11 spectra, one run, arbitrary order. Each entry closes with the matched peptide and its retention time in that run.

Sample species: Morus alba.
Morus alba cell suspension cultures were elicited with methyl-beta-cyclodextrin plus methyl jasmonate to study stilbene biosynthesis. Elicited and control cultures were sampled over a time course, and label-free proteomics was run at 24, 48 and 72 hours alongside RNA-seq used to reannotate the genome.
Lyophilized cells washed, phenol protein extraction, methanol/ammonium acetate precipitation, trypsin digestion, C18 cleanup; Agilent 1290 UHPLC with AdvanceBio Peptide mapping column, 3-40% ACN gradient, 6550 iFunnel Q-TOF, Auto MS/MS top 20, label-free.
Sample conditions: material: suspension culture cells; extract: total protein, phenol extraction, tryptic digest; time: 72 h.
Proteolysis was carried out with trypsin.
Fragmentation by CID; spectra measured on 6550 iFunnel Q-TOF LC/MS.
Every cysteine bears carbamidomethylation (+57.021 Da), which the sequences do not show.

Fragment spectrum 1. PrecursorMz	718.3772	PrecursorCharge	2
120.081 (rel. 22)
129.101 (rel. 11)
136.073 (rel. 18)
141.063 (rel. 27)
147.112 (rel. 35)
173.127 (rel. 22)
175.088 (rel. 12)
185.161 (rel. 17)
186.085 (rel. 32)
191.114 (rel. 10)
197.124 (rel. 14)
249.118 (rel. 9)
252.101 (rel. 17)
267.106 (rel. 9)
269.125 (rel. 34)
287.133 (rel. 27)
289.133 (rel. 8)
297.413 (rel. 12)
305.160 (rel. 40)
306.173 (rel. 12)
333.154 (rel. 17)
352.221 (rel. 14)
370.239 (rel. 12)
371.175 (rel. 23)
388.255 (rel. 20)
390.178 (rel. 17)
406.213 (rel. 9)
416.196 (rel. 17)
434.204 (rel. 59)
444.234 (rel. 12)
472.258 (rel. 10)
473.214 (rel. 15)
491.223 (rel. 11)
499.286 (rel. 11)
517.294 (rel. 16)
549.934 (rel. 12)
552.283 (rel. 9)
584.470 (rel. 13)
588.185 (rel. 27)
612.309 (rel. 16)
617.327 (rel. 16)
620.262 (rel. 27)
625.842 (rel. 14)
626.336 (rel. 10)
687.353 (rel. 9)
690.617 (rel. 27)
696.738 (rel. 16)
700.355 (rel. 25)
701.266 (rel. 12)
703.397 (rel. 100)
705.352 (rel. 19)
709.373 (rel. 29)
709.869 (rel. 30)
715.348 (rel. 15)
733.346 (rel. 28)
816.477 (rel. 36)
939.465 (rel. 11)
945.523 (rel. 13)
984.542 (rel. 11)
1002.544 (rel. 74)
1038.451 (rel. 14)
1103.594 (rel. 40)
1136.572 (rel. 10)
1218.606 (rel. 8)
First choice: GGAFTGEISVEQLK
How sure: almost certain
Fragment ions: imm(F) = 120.081; y1-H2O = 129.101; y1 = 147.112; b3 = 186.085; a4 = 305.160; b4 = 333.154; y3 = 388.255; b5-H2O = 416.196; b5 = 434.204; b6-H2O = 473.214; b6 = 491.223; y4-H2O = 499.286; y4 = 517.294; y11-NH3++ = 617.327; b7 = 620.262; y11++ = 625.842; y6 = 703.397; a8 = 705.352; p-H2O++ = 709.373; p-NH3++ = 709.869; b8-H2O = 715.348; b8 = 733.346; y7 = 816.477; y8 = 945.523; y9-H2O = 984.542; y9 = 1002.544; y10 = 1103.594
tR = 58.0 min

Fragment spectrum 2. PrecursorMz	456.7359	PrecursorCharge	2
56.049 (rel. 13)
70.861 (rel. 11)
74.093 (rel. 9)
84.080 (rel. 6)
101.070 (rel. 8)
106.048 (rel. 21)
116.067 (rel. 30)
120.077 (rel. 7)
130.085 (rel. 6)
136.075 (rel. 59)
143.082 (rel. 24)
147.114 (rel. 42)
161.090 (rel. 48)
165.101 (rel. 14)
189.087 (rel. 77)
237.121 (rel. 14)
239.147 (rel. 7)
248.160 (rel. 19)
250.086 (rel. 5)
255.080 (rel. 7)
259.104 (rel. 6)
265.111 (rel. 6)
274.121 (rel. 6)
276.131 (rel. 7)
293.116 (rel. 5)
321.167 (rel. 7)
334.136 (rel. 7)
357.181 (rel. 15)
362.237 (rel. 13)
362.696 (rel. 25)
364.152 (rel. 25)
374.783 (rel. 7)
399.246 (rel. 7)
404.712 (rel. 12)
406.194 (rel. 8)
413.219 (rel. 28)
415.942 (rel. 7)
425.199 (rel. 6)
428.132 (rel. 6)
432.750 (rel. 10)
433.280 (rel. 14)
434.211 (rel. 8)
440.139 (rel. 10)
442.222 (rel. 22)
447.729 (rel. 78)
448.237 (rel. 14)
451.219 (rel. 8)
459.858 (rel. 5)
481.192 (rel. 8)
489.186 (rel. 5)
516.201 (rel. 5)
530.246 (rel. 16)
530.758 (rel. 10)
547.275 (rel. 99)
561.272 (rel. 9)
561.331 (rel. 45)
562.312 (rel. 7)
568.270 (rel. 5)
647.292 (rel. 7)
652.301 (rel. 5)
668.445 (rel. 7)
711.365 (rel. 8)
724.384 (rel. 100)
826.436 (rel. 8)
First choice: STYEAITK
How sure: almost certain
Fragment ions: imm(K-NH3) = 84.080; y1-NH3 = 130.085; imm(Y) = 136.075; y1 = 147.114; a2 = 161.090; b2 = 189.087; y2 = 248.160; b3-H2O = 334.136; y6++ = 362.696; internal YEA = 364.152; y7-NH3++ = 404.712; y7++ = 413.219; p-H2O++ = 447.729; b4 = 481.192; y5 = 561.331; b6-H2O = 647.292; y6 = 724.384
tR = 19.4 min

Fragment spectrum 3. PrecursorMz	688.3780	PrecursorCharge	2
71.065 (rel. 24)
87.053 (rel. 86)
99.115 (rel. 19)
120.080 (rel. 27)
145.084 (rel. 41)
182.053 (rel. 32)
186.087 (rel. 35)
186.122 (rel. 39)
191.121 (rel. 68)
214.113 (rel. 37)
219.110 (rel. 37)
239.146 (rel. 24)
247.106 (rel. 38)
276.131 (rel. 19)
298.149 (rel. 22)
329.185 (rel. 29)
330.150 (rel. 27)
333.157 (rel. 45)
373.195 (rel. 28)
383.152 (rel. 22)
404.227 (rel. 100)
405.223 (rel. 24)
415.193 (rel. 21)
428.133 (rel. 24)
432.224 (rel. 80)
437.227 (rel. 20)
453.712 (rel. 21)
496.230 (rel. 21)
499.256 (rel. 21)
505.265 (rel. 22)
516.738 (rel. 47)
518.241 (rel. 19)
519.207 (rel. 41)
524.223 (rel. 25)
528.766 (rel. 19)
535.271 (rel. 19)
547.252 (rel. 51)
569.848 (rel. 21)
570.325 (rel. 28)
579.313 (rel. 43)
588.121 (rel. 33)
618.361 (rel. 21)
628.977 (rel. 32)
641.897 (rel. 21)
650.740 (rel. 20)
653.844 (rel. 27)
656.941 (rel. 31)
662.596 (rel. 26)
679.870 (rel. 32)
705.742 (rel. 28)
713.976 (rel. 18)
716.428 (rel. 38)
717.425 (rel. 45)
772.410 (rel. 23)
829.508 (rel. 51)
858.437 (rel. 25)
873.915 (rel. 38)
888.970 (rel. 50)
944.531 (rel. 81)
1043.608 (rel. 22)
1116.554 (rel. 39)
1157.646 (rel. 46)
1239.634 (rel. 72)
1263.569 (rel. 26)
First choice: FANVDIVDEIIK
How sure: almost certain
Fragment ions: imm(F) = 120.080; a2 = 191.121; b2 = 219.110; b3 = 333.157; a4 = 404.227; b4-NH3 = 415.193; b4 = 432.224; b5 = 547.252; y10-H2O++ = 570.325; y10++ = 579.313; p-NH3++ = 679.870; y6 = 716.428; y7 = 829.508; y8 = 944.531; y9 = 1043.608; b10 = 1116.554; y10 = 1157.646
tR = 81.9 min

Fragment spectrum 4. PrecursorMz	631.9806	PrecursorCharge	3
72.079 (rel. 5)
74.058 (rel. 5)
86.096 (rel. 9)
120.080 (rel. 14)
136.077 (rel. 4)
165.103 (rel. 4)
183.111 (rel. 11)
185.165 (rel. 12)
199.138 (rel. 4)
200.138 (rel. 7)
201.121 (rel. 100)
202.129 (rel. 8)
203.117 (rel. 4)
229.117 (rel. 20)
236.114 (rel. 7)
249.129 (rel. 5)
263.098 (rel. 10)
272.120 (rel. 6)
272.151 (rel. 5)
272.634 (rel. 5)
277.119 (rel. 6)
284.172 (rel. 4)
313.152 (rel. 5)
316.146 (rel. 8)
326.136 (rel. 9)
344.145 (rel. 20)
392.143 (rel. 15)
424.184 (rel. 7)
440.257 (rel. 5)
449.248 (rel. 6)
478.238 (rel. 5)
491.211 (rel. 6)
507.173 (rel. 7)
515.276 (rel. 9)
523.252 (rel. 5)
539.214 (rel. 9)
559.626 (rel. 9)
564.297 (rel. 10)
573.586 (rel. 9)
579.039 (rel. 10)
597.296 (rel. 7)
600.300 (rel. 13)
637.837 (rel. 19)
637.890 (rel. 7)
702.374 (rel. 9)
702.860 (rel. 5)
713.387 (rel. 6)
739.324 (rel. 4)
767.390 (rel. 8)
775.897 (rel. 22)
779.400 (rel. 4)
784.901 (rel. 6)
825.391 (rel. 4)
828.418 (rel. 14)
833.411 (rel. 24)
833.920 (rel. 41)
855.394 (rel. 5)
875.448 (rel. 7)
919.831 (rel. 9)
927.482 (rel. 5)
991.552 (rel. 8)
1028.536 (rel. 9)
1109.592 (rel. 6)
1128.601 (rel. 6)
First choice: DLDFEFVTVDLSTGAHK
How sure: almost certain
Fragment ions: imm(V) = 72.079; imm(T) = 74.058; imm(L/I) = 86.096; imm(F) = 120.080; a2 = 201.121; b2 = 229.117; internal FE = 277.119; y2 = 284.172; a3 = 316.146; b3-H2O = 326.136; b3 = 344.145; internal DFE = 392.143; internal FEF = 424.184; b4 = 491.211; internal FEFV = 523.252; internal DFEF = 539.214; y11++ = 564.297; y6 = 600.300; y12++ = 637.837; y13++ = 702.374; y7 = 713.387; y14-NH3++ = 767.390; y14++ = 775.897; y8 = 828.418; y15++ = 833.411; y15++ isotope = 833.920; y9 = 927.482; y10 = 1028.536; y11-H2O = 1109.592
tR = 83.1 min

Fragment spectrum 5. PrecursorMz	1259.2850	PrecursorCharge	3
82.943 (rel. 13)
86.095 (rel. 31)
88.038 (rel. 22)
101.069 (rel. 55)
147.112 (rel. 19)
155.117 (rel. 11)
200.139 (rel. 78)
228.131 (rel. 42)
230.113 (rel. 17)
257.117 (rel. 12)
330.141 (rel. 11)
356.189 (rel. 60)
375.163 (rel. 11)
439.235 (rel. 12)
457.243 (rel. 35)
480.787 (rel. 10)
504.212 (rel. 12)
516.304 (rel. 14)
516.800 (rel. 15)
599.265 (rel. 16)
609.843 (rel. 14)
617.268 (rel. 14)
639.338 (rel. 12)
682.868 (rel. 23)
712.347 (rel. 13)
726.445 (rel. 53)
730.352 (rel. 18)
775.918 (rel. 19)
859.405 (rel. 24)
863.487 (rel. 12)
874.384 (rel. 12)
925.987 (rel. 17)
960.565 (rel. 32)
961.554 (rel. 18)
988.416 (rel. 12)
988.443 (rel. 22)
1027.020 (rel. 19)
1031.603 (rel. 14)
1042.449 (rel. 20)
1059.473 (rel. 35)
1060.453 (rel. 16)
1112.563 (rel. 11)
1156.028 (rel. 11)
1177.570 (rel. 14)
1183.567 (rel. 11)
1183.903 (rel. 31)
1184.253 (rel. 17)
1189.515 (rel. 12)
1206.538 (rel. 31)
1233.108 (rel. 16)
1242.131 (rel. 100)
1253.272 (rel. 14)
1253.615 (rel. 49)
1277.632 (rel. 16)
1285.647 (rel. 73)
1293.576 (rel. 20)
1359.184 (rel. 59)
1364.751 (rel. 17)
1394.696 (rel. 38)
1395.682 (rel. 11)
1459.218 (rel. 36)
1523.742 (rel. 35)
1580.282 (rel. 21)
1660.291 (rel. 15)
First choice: NIQTCLEEAFSPYGISDWNSVFWAPHPGGAAIIK
How sure: almost certain
Fragment ions: imm(L/I) = 86.095; imm(D) = 88.038; y1 = 147.112; a2 = 200.139; b2 = 228.131; internal QT = 230.113; b3 = 356.189; b4-H2O = 439.235; b4 = 457.243; y10++ = 480.787; internal TCLE = 504.212; y11++ = 516.304; b5-H2O = 599.265; b5 = 617.268; y13++ = 682.868; b6-H2O = 712.347; y8 = 726.445; b6 = 730.352; y15++ = 775.918; b7 = 859.405; y17++ = 925.987; y10 = 960.565; b8 = 988.443; y19++ = 1027.020; y11 = 1031.603; b9-NH3 = 1042.449; b9 = 1059.473; y32+++ = 1183.567; y32+++ isotope = 1183.903; b10-NH3 = 1189.515; b10 = 1206.538; y23-H2O++ = 1233.108; y23++ = 1242.131; p-H2O+++ = 1253.272; p-NH3+++ = 1253.615; y24++ = 1285.647; b11 = 1293.576; y25++ = 1359.184; y13 = 1364.751; y26++ = 1394.696; y27++ = 1459.218; y28++ = 1523.742; y29++ = 1580.282; y30++ = 1660.291
tR = 111.1 min

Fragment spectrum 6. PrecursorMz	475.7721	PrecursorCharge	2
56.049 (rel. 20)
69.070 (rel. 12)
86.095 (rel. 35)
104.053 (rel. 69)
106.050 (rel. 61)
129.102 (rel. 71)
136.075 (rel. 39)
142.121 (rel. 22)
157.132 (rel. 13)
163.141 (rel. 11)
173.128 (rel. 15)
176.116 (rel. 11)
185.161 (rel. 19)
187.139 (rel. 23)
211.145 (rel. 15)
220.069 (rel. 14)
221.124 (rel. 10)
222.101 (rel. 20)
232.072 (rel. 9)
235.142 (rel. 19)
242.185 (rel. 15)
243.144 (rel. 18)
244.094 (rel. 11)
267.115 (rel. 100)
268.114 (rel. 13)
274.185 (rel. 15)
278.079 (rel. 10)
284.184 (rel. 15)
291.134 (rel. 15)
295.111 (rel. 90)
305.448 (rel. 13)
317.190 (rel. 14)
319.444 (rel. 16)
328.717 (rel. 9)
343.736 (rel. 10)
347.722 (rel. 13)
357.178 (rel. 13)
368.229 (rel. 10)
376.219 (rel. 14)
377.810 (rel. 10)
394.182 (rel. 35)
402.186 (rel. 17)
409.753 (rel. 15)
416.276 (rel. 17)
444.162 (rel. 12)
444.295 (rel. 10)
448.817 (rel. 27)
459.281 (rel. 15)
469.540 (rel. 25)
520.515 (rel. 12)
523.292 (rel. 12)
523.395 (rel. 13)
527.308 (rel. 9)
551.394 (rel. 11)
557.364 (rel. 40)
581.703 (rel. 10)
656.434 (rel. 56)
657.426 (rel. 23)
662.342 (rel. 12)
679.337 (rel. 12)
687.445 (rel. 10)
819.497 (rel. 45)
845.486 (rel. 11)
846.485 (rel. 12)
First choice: MYVLKPIS
How sure: highly likely
Fragment ions: imm(L/I) = 86.095; imm(M) = 104.053; y1 = 106.050; imm(Y) = 136.075; internal PI = 211.145; internal LK = 242.185; a2 = 267.115; b2 = 295.111; y6++ = 328.717; b3 = 394.182; y5 = 557.364; y6 = 656.434; y7 = 819.497; b7 = 845.486
tR = 51.3 min

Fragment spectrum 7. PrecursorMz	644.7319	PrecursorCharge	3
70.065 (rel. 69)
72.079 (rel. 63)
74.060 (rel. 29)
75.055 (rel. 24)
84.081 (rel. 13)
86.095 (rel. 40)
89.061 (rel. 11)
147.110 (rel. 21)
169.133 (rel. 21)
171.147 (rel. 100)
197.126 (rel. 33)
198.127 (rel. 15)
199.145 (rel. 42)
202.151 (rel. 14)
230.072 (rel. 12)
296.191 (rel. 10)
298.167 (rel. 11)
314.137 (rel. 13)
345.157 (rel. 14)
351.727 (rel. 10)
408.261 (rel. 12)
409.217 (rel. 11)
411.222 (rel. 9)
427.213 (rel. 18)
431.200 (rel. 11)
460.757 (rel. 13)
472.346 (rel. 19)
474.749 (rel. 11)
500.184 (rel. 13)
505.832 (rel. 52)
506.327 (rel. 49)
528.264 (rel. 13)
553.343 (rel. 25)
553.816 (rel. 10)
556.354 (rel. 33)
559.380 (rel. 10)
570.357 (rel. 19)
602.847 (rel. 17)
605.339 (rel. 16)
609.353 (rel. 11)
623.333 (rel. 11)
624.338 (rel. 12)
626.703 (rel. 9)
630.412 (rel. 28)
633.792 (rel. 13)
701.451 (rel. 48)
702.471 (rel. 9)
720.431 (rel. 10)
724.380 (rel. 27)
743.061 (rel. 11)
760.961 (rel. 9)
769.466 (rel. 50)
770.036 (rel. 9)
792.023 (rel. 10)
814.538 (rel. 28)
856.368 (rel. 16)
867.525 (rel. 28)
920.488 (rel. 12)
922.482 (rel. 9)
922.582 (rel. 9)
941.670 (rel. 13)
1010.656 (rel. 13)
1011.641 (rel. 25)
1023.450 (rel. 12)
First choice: VVPVPESITPVIAASVILK
How sure: almost certain
Fragment ions: imm(P) = 70.065; imm(V) = 72.079; y1++ = 74.060; imm(K-NH3) = 84.081; imm(L/I) = 86.095; internal VP-CO = 169.133; a2 = 171.147; internal VP = 197.126; b2 = 199.145; b3 = 296.191; y4 = 472.346; y10++ = 505.832; internal PESIT = 528.264; y11++ = 556.354; y5 = 559.380; internal PVPESI = 623.333; y6 = 630.412; y7 = 701.451; y15-NH3++ = 760.961; y15++ = 769.466; y8 = 814.538; y17++ = 867.525; y10 = 1010.656
tR = 101.2 min

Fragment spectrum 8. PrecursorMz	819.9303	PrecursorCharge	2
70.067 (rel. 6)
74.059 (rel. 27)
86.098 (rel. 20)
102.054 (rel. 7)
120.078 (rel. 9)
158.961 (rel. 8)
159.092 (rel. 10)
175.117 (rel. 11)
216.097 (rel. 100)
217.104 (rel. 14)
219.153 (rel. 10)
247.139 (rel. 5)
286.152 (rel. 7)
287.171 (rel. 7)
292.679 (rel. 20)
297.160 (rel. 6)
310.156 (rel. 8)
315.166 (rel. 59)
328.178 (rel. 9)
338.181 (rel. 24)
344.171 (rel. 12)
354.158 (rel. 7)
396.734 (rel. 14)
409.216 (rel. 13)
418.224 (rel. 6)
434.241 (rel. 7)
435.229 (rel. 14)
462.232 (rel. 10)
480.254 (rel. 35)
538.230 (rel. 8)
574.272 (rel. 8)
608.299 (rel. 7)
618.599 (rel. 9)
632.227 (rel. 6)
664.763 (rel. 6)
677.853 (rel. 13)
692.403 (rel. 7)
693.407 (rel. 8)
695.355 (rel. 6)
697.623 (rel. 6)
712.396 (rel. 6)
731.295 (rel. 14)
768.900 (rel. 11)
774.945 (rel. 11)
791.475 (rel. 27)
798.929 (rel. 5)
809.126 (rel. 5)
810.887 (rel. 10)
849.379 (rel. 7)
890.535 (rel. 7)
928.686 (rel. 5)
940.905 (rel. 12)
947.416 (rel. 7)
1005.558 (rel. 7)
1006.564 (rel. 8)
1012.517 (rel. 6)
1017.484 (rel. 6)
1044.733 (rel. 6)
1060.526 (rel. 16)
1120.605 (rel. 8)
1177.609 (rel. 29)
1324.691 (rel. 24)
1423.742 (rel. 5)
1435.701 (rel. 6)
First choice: TNVFGDDVVIVAAYR
How sure: almost certain
Fragment ions: a1 = 74.059; imm(L/I) = 86.098; imm(F) = 120.078; y1 = 175.117; b2 = 216.097; a3 = 287.171; b3-H2O = 297.160; b3 = 315.166; y2 = 338.181; y3 = 409.216; a4 = 434.241; b4 = 462.232; y4 = 480.254; y6 = 692.403; y13++ = 712.396; b7-H2O = 731.295; y7 = 791.475; y8 = 890.535; y9 = 1005.558; y9 isotope = 1006.564; b10 = 1060.526; y10 = 1120.605; y11 = 1177.609; y12 = 1324.691; y13 = 1423.742
tR = 75.2 min

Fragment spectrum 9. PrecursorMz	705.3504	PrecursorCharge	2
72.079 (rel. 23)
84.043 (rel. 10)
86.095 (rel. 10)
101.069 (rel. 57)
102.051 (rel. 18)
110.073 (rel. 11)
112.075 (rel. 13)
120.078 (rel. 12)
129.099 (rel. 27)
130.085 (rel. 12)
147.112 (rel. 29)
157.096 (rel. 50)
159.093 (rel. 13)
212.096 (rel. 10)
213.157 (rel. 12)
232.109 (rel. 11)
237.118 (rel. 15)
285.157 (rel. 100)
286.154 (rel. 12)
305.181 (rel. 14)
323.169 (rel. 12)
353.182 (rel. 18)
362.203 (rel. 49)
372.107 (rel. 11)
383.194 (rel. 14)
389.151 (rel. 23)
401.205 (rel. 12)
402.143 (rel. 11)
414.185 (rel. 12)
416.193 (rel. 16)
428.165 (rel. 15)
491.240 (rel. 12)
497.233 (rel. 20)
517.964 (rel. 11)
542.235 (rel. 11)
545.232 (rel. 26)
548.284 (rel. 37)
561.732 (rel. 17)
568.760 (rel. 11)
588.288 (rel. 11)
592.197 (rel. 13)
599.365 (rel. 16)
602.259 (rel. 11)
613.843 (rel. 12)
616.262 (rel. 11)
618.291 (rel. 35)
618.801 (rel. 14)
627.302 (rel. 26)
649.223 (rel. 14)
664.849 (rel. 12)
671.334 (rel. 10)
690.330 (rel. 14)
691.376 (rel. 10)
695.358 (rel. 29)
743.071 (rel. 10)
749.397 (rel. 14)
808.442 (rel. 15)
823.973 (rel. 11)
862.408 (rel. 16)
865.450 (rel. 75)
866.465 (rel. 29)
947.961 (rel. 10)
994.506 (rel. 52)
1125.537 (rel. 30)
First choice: GVQMEGLFWGASK
How sure: almost certain
Fragment ions: imm(V) = 72.079; imm(L/I) = 86.095; imm(Q) = 101.069; y1-NH3 = 130.085; y1 = 147.112; b2 = 157.096; imm(W) = 159.093; b3 = 285.157; y3 = 305.181; y4 = 362.203; internal QME = 389.151; b4 = 416.193; b5 = 545.232; y5 = 548.284; b6 = 602.259; y11-H2O++ = 618.291; y11-NH3++ = 618.801; y11++ = 627.302; y6 = 695.358; y7 = 808.442; b8 = 862.408; y8 = 865.450; y9 = 994.506; y10 = 1125.537
tR = 71.1 min

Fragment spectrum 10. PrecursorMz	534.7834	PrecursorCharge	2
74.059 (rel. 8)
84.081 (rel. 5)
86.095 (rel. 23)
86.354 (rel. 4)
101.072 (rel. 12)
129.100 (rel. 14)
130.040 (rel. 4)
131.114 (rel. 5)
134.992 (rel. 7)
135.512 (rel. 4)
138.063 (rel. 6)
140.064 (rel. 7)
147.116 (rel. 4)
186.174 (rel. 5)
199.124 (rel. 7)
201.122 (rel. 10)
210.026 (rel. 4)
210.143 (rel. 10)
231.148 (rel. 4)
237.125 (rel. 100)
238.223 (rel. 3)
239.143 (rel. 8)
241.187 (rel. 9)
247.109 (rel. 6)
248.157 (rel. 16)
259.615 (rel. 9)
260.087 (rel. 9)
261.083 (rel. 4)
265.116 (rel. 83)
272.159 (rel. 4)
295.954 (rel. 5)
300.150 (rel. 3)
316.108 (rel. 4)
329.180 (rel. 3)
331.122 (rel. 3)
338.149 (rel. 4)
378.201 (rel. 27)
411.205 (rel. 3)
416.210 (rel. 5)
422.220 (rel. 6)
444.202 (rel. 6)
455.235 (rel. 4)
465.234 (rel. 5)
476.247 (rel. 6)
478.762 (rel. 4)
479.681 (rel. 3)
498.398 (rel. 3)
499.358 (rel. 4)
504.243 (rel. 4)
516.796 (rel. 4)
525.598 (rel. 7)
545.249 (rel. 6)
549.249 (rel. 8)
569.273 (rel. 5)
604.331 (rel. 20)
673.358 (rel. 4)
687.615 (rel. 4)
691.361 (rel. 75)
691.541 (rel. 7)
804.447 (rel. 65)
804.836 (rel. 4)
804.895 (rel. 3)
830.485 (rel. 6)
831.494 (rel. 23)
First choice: TYISGDALTK
How sure: almost certain
Fragment ions: a1 = 74.059; imm(K-NH3) = 84.081; imm(L/I) = 86.095; y1-H2O = 129.100; y1 = 147.116; internal IS = 201.122; a2 = 237.125; b2-H2O = 247.109; y2 = 248.157; internal SGD = 260.087; b2 = 265.116; internal SGDA = 331.122; b3 = 378.201; b4 = 465.234; b5-H2O = 504.243; y6 = 604.331; y7-H2O = 673.358; y7 = 691.361; y8 = 804.447
tR = 34.0 min

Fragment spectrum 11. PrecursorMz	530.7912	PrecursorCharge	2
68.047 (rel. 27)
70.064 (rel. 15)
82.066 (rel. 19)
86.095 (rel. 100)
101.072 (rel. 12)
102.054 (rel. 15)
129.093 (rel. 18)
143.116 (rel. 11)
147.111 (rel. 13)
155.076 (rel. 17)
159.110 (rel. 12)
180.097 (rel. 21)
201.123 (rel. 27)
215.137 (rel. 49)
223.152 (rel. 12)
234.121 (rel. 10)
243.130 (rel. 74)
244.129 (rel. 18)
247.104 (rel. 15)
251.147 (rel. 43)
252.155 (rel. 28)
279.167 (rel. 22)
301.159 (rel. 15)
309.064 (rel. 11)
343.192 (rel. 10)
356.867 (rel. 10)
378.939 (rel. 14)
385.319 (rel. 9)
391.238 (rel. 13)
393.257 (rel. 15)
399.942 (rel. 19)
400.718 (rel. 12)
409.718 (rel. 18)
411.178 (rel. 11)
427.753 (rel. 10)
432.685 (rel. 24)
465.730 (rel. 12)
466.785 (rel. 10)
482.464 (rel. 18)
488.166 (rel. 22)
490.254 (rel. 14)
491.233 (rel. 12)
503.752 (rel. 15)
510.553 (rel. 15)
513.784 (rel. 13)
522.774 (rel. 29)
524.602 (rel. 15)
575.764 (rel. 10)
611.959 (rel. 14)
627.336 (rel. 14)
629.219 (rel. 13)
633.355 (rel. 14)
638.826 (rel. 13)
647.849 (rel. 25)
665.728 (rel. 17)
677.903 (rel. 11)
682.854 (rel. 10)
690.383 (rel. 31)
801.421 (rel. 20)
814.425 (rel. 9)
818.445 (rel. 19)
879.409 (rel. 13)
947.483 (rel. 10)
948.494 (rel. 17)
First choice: LEQGIEMLK
How sure: almost certain
Fragment ions: imm(L/I) = 86.095; imm(E) = 102.054; y1 = 147.111; a2 = 215.137; b2 = 243.130; a3 = 343.192; y3 = 391.238; y7-H2O++ = 400.718; y7++ = 409.718; b4-NH3 = 411.178; y8-NH3++ = 465.730; y5 = 633.355; y6 = 690.383; y7-NH3 = 801.421; y7 = 818.445; y8 = 947.483
tR = 46.3 min